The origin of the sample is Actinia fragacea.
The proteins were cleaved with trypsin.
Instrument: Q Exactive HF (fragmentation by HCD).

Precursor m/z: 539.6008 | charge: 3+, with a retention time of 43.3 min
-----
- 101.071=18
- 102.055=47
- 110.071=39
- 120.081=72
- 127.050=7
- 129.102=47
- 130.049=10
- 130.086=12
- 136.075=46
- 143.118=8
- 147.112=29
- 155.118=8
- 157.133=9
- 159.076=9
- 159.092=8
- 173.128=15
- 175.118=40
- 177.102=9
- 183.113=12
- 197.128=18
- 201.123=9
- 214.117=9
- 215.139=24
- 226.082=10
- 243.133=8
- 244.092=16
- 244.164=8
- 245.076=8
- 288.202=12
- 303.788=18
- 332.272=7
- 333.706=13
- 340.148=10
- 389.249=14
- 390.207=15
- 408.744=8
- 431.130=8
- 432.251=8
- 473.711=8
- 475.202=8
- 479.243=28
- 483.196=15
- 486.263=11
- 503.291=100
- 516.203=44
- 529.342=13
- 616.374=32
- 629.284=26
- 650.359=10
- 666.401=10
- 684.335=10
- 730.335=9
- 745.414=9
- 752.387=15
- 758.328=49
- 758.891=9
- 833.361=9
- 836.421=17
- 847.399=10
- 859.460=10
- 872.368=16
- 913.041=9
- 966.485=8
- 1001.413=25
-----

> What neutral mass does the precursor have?
Take the m/z, subtract 1.00728, multiply what remains by 3, and you get 1615.781 Da.

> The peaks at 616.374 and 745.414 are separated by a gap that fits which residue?
For a gap of 129.040, the match is glutamate (E), with residue mass 129.043.

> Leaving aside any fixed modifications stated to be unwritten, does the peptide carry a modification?
No.

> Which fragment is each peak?
102.055 a1; 175.118 y1; 288.202 y2; 389.249 y3; 486.263 y4-NH3; 503.291 y4; 516.203 b4; 616.374 y5; 629.284 b5; 730.335 a6; 745.414 y6; 758.328 b6; 859.460 y7; 872.368 b7; 1001.413 b8

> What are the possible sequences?
ERDDLENEINTLR (99%)

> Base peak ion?
m/z 503.291 corresponds to y4, i.e. the last 4 residues (NTLR), charge 1+.